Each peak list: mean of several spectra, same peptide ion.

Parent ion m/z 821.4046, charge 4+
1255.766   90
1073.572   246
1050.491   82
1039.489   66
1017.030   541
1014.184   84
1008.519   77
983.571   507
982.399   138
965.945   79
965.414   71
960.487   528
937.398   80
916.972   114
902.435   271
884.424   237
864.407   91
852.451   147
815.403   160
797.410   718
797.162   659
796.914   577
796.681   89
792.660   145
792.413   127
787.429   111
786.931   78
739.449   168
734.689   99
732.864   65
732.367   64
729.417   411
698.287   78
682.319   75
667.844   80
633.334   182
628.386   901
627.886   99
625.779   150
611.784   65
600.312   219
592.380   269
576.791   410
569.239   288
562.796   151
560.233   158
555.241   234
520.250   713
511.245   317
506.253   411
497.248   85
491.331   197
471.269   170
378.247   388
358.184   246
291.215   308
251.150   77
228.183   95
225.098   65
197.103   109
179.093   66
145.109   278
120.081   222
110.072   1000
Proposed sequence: (itraq4)-SGS(ph)LESQSHLLSEMDSDK(itraq4)PFFTLSK(itraq4)
Assignment confidence: fair
Alternative assignments: (itraq4)-S(ph)GSLESQSHLLSEMDSDK(itraq4)PFFTLSK(itraq4) (speculative)
Localization is not certain.
Protein match: FERM domain-containing protein 4B (Frmd4b, Q920B0)
Protein positions: 693-717
Explained peaks, assuming the first:
y1	291.22
y2	378.25
y3	491.33
y4	592.38
y5	739.45
y7	983.57
y8	1255.77
y8^2+	628.39
y10^2+	729.42
y11^2+	786.93
y12^2+	852.45
y13^2+	916.97
y14^2+	960.49
y15^2+	1017.03
y16^2+	1073.57
b5	698.29
b10^2+	625.78
b11^2+	682.32
y15-NH3^2+	1008.52
b3-H3PO4	358.18
b4-H3PO4	471.27
b5-H3PO4	600.31
b7-H3PO4	815.40
b8-H3PO4	902.44
b8-H2O	982.40
b9-H3PO4	1039.49
b9-H3PO4^2+	520.25
b9-H2O^2+	560.23
b10-H3PO4^2+	576.79
b11-H3PO4^2+	633.33
b15-H3PO4^2+	864.41
p-H3PO4^4+	796.91
int(SH-CO)	197.10
int(SH)	225.10
int(HL)	251.15
H immonium	110.07
F immonium	120.08
tag ion	145.11
y11^2+ M+1	787.43
p-H3PO4^4+ M+1	797.16
p-H3PO4^4+ M+2	797.41

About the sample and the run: Sample origin: Mus musculus. Fragmentation method: HCD.